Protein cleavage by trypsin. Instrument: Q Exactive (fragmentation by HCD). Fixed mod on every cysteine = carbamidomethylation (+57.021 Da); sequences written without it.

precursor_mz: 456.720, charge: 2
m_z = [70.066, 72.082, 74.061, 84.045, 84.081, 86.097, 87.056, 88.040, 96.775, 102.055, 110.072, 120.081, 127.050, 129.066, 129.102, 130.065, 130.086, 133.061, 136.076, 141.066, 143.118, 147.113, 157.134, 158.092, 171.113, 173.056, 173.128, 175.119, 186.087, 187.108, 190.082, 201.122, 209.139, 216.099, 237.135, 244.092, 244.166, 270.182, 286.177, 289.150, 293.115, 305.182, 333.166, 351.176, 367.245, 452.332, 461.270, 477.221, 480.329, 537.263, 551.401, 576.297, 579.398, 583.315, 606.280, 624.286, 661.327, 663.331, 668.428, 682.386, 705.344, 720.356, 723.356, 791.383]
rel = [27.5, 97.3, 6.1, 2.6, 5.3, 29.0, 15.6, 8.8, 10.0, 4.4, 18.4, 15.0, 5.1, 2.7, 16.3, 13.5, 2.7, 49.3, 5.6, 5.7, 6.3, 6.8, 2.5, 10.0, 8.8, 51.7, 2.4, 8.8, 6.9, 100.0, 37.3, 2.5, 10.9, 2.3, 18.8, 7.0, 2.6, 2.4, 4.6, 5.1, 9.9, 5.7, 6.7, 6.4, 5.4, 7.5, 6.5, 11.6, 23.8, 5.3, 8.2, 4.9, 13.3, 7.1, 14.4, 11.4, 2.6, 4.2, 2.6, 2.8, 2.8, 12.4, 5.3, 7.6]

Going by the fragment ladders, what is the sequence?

Precursor record: m/z 456.720 | charge 2+ | neutral mass 911.425 Da.

y ions read from the C-terminal end; the starting point is water plus a proton (19.018):
y1 133.061: +114.043 = N
y2 190.082: +57.021 = G
y3 289.150: +99.068 = V
What is left from the last y ion to MH+: 623.28 = residues left unassigned

In the b series, reading runs from the N-terminus and begins at a proton (1.007):
b2 237.135: +236.128 = tentatively H + V, order unknown
b3 351.176: +114.041 = N
b4 537.263: +186.087 = W
b5 624.286: +87.023 = S
b6 723.356: +99.070 = V
From the last b ion to the whole peptide (MH+ - H2O): 171.07 = tentatively G + N, order unknown

Reading, N- to C-terminus: [236.128]NWSVGN (unresolved stretches are given as masses).

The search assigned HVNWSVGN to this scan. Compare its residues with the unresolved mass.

236.128 = HV (calculated 236.127)
The whole peptide comes to 911.425 Da, against 911.425 measured.

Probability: 99%
Fragment assignments: SV internal = 187.108, imm V = 72.082, y(2)-NH3 = 173.056, y(1) = 133.061, y(2) = 190.082, b(2) = 237.135, imm H = 110.072, imm N = 87.056, b(5)-H2O = 606.280, b(5) = 624.286, a(2) = 209.139, b(3)-H2O = 333.166, b(3) = 351.176, b(6) = 723.356, b(4) = 537.263, y(3) = 289.150, b(6)-H2O = 705.344